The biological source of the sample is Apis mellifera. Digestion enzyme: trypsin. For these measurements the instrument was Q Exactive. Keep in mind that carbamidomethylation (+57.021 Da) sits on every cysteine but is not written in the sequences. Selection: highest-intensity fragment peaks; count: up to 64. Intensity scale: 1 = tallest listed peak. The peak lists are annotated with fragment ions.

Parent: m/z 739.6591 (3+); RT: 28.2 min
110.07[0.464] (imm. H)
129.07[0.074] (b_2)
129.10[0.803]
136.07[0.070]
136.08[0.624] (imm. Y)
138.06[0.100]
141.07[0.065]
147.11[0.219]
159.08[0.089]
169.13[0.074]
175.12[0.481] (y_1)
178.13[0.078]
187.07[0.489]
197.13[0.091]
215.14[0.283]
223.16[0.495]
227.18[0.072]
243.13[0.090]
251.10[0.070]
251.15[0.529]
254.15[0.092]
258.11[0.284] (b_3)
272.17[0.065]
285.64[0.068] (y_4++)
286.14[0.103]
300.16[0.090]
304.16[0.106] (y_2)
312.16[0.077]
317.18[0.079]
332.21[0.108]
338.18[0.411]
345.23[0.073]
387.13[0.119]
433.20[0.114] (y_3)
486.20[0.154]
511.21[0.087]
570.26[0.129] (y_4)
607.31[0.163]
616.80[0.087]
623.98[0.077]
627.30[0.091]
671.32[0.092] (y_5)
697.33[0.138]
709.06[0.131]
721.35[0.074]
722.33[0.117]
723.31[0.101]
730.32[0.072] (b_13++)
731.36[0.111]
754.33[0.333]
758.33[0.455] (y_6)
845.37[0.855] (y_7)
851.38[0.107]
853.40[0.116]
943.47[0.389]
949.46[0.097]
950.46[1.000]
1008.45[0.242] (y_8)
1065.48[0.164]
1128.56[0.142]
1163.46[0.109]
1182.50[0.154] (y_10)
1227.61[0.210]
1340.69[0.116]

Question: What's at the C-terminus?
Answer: R, arginine.

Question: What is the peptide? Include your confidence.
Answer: AGEIEKDYESSYSSTHEER
Confidence in the match: almost certain, 99%
Another precursor seems to contribute: EGINDPVTEADYR/2 at m/z 739.84, with b_2 187.07, b_3 300.16, y_2 338.18, y_6 754.33, y_7 853.40, y_8 950.46, y_9 1065.48